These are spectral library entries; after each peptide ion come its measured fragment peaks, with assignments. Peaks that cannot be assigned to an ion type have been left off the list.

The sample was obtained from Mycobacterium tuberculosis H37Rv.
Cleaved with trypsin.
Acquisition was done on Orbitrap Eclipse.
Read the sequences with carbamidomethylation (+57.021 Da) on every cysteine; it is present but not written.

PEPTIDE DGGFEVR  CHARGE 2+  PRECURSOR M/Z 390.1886
[120.081, 999] (imm(F)); [145.061, 231] (a2); [158.092, 177] (y1-17); [173.056, 291] (b2);
[175.119, 752] (y1); [230.078, 94] (b3); [249.124, 74] (int FE-28); [257.160, 90] (y2-17);
[274.188, 855] (y2); [275.653, 87] (y4^2); [277.120, 103] (int FE); [385.220, 181] (y3-18);
[403.231, 763] (y3); [550.301, 311] (y4); [607.323, 366] (y5); [664.340, 102] (y6)
Reliability: almost certain, 99%